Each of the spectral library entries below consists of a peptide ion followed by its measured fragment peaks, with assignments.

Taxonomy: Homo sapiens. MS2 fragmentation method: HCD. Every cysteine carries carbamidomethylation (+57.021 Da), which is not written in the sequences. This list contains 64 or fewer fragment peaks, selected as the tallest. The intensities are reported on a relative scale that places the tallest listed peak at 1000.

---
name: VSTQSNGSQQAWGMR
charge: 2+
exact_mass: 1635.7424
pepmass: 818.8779
moz: [110.071,119.081,129.102,130.086,147.113,159.112,175.119,187.107,212.102,230.113,260.196,270.143,299.134,306.158,317.145,359.264,363.180,452.259,458.333,480.256,537.276,549.260,580.799,581.295,589.800,620.297,625.836,639.339,639.832,647.366,647.869,657.285,665.334,666.299,675.888,687.434,708.309,716.823,717.314,726.404,726.904,748.352,793.391,809.455,809.958,843.523,876.416,949.480,963.445,1020.466,1134.509,1156.662,1178.596,1179.596,1203.530,1204.510,1221.540,1277.666,1278.661,1332.572,1349.606,1376.723,1377.738,1490.801]
i: [99,99,137,75,218,75,231,155,159,419,330,192,126,98,114,226,1000,124,78,238,78,691,148,148,199,530,82,144,211,193,218,78,104,131,128,91,129,180,188,184,246,414,133,137,362,138,258,268,307,663,670,263,106,106,75,161,999,144,164,97,112,112,168,77]
annotation: [null,null,null,null,null,"a2","y1","b2","int(TQ-H2O)","int(TQ)",null,"b3-H2O","int(STQ-H2O)","y2","int(STQ)",null,"y3",null,null,null,null,"y4",null,null,null,"y5",null,null,null,null,null,"b7-NH3",null,"y12-H2O^2",null,null,null,"y13-H2O^2","y13-NH3^2",null,null,"y6",null,null,null,null,"y7",null,"y8","y9","y10",null,null,null,"y11-H2O","y11-NH3","y11",null,null,"y12-NH3","y12",null,null,null]
Posterior probability: 99%

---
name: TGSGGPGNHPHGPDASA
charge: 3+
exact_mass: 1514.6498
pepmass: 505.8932
moz: [110.072,113.072,131.082,159.077,177.088,184.072,235.120,246.109,269.125,270.108,341.147,342.143,406.183,417.516,428.179,441.195,455.203,460.204,483.715,490.722,504.219,512.226,517.227,519.232,519.732,520.231,525.233,534.241,546.737,547.233,547.742,553.744,555.742,575.256,577.262,578.763,582.254,584.253,589.253,591.260,607.267,610.765,611.261,616.765,617.264,619.772,625.771,626.272,634.776,644.278,652.781,654.284,661.289,670.295,670.795,679.300,696.301,698.807,704.806,707.811,733.330,751.340,841.370,898.393]
i: [146,97,549,1000,576,85,150,137,114,150,132,141,90,209,106,84,273,114,117,113,159,151,189,95,107,142,129,120,164,175,174,86,306,160,104,240,184,132,92,349,352,85,109,124,143,119,335,387,373,88,111,218,237,262,311,376,85,111,135,298,92,351,106,139]
annotation: ["Imm-H",null,"a2","b2","y2",null,"int(HP)","b3","int(PGN)","int(GPD)","int(GPDA)","b5-H2O","int(PGNH)",null,null,null,null,"y5",null,null,"int(PHGPD)",null,"y6",null,"b12-H2O^2",null,null,null,null,null,null,null,null,"int(PHGPDA)","b13^2","y12^2",null,null,null,null,"y13^2",null,null,null,null,null,"b14-H2O^2","b14-H2O^2+i","b14^2",null,null,"y7","b15-H2O^2","b15^2","b15^2+i","y15^2",null,"y16-H2O^2","b16-H2O^2","y16^2","y8-H2O","y8",null,null]
Posterior probability: 99%

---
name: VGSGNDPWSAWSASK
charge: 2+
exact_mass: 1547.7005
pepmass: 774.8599
moz: [120.081,129.103,130.087,145.061,147.113,157.098,159.092,169.098,216.135,230.077,234.145,244.130,256.146,259.104,283.141,284.141,287.100,305.183,316.125,352.163,353.163,356.121,370.173,371.171,374.132,380.159,392.215,396.115,398.168,413.142,414.127,415.195,424.199,431.154,442.210,467.192,485.203,495.184,510.253,512.212,513.197,530.222,540.632,540.966,541.304,578.295,600.293,628.292,649.331,715.315,718.349,725.323,736.363,761.915,766.362,922.442,1001.489,1019.497,1119.616,1134.525,1248.564,1305.598,1392.620,1449.647]
i: [25,90,31,34,62,78,43,37,38,31,134,49,40,46,36,57,38,90,45,29,30,29,39,32,122,37,278,49,83,47,40,50,31,87,30,40,69,93,117,83,78,200,70,63,32,213,24,29,146,27,26,25,300,27,51,126,52,1000,34,137,54,58,23,36]
annotation: [null,"a2","y1-NH3","int(GS)","y1","b2","Imm-W",null,"a3","int(ND)","y2","b3","int(PW-CO)","int(SGN)","b4-H2O","int(PW)","int(GND)","y3","int(GSGN)",null,"int(PWS-H2O)",null,null,"int(PWS)","int(SGND)",null,"y4",null,"b5-NH3",null,null,"b5",null,null,"int(PWSA)",null,null,null,"y9^2","b6-H2O","b6-NH3","b6",null,null,null,"y5",null,"int(PWSAW)","y6",null,"y7-H2O","y14^2","y7",null,null,"y8","y9-H2O","y9",null,"y10","y11","y12","y13","y14"]
Posterior probability: 99%

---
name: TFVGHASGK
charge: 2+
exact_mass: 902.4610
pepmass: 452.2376
moz: [110.072,120.081,129.102,130.086,147.113,176.107,177.102,195.088,203.118,204.135,209.103,219.149,221.129,247.145,249.124,250.130,266.125,278.646,291.166,294.156,313.024,328.180,337.199,348.193,353.157,362.204,365.194,401.714,434.219,443.234,453.966,454.974,491.234,499.263,509.250,521.246,538.275,556.285,637.341,655.353,802.424]
i: [33,111,41,11,25,27,41,34,11,26,25,40,1000,12,371,48,37,20,62,62,21,102,18,11,32,107,82,80,11,30,10,19,11,86,31,35,29,428,63,694,50]
annotation: ["Imm-H","Imm-F","y1-H2O","y1-NH3","y1",null,null,"int(GH)",null,"y2","int(HA)","int(FV-CO)","a2","int(FV)","b2",null,"int(GHA)","y6^2","y3","int(VGH)",null,"y7^2",null,"b3","int(GHAS)","y4","int(VGHA)","y8^2",null,"p-H2O^2",null,null,null,"y5",null,null,"y6-H2O","y6","y7-H2O","y7","y8"]
Posterior probability: 99%

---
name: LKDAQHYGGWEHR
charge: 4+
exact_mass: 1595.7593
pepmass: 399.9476
moz: [101.072,102.056,110.072,120.081,129.103,130.065,136.076,147.113,156.593,159.077,159.092,175.119,185.165,187.072,199.181,212.109,213.160,221.104,221.630,227.176,249.099,250.139,250.640,273.135,301.130,305.640,312.178,347.827,371.175,372.659,384.838,418.996,423.210,428.265,441.221,444.195,452.189,452.534,452.708,452.868,459.294,489.557,495.233,498.267,499.270,521.237,563.260,569.303,570.308,571.310,576.261,576.754,580.285,588.337,627.302,678.294,683.391,684.322,684.394,701.419,729.300,730.293,741.344,904.408]
i: [79,94,604,111,1000,169,508,76,81,182,269,455,234,84,354,54,72,51,145,134,92,87,89,67,91,59,465,54,122,79,58,204,74,72,289,58,82,78,90,82,63,109,89,66,161,188,65,121,389,582,62,91,149,281,72,88,56,108,97,143,67,57,475,243]
annotation: ["Imm-Q","Imm-E","Imm-H",null,null,null,"Imm-Y",null,"y2^2","int(DA-CO)","Imm-W","y1",null,"int(DA)",null,"y3-H2O^2",null,null,null,null,null,null,null,"int(HY-CO)","int(HY)","y4-NH3^2","y2","y8^3","y6^2",null,null,null,"y3-H2O",null,"y3","y7-NH3^2","int(DAQH)","y11^3","y7^2","y11^3+i",null,null,"y12^3",null,null,"y8^2",null,null,null,null,"y9-H2O^2","y9-NH3^2",null,null,"y4","y11^2",null,"y5",null,null,null,null,"y6","y7"]
Posterior probability: 99%